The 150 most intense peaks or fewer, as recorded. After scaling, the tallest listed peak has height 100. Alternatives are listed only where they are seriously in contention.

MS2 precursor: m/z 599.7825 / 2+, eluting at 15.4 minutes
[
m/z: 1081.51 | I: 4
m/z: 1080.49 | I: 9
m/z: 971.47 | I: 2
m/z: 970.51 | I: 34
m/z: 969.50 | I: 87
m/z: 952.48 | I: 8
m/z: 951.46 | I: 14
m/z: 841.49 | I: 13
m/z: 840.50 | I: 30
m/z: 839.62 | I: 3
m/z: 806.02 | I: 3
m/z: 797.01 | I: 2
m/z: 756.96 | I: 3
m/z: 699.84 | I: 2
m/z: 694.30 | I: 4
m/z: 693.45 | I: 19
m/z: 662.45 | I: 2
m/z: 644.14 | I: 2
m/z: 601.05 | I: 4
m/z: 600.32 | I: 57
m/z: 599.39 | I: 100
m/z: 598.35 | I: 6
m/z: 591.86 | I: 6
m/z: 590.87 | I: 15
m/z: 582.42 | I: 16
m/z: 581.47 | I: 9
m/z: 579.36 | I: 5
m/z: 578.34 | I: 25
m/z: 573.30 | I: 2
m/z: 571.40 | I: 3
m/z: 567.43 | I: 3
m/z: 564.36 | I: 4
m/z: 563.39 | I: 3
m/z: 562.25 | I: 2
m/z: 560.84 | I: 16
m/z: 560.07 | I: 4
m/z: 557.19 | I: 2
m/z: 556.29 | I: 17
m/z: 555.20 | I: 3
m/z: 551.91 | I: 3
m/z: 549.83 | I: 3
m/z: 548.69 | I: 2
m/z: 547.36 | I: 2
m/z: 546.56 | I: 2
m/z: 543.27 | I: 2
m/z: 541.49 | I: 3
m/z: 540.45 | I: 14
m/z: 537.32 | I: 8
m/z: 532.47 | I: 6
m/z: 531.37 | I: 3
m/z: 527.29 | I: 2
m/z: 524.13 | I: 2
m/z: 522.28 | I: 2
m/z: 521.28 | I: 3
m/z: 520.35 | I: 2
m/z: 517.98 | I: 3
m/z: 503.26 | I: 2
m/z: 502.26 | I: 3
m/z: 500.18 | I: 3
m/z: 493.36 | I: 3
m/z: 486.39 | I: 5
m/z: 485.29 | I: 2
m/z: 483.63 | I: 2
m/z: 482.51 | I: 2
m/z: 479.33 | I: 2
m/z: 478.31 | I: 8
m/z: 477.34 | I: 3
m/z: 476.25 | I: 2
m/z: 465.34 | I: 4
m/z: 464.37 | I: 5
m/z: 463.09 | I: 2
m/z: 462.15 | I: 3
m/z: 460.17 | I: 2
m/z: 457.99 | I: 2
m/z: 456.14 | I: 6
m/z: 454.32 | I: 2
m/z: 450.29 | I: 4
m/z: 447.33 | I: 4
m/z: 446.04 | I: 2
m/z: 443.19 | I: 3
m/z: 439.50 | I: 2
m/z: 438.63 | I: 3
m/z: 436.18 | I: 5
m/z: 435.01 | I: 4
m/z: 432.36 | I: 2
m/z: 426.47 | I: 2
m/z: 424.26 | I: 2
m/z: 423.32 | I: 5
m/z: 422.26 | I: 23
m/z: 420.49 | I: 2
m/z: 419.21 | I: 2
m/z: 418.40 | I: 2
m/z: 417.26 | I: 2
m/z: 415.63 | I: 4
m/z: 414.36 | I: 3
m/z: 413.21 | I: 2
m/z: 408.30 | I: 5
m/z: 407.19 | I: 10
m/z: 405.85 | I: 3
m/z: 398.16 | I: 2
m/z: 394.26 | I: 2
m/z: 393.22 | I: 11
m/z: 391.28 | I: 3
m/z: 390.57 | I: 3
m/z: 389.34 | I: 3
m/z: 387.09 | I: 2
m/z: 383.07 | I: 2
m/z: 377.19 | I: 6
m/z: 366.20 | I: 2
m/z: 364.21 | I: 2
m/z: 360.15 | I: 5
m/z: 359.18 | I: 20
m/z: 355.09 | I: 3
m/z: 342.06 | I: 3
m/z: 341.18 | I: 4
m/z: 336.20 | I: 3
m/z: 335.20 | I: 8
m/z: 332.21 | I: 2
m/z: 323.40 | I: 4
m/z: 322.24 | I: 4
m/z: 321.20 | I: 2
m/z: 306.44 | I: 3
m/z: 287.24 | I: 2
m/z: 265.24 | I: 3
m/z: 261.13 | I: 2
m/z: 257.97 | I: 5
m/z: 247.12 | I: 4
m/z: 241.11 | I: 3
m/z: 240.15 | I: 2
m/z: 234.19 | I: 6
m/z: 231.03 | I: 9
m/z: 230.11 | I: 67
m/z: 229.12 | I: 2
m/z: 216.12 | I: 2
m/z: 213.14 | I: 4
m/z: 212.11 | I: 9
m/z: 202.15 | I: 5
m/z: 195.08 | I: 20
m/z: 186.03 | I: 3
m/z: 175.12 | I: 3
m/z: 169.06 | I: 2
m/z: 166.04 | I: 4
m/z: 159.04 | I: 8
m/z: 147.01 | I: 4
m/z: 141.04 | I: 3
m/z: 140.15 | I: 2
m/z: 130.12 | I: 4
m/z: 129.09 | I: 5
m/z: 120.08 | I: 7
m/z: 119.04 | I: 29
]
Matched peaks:
- 234.19: y2
- 335.20: y3
- 422.26: y4
- 521.28: y5
- 578.34: y6
- 693.45: y7
- 840.50: y8
- 969.50: y9
- 230.11: b2
- 359.18: b3
- 129.09: y1-H2O
- 216.12: y2-H2O
- 951.46: y9-H2O
- 1080.49: y10-NH3
- 540.45: y10-H2O(2+)
- 212.11: b2-H2O
- 341.18: b3-H2O
- 202.15: a2
- 478.31: a4
- 590.87: parent-H2O(2+)
- 120.08: immonium F
- 360.15: b3 13C
- 423.32: y4 13C
- 579.36: y6 13C
- 694.30: y7 13C
- 841.49: y8 13C
- 970.51: y9 13C
- 1081.51: y10-NH3 13C
Top hit: TQEFDGVSTSK
Probability: 99%
Modified residues: none; Formula: C50H79N13O21; Calculated monoisotopic mass: 1197.5513 Da; Matched intensity: 42%; Cleavages seen: 8 of 10; Species: Ruminiclostridium cellulolyticum; Neutral mass: 1197.550 Da; Residues whose order the peaks leave open: T1-Q2, S10-K11

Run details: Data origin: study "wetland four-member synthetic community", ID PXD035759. Digested with trypsin. Instrument: LTQ Orbitrap Elite, HCD. Fragment tolerance: 0.5 m/z.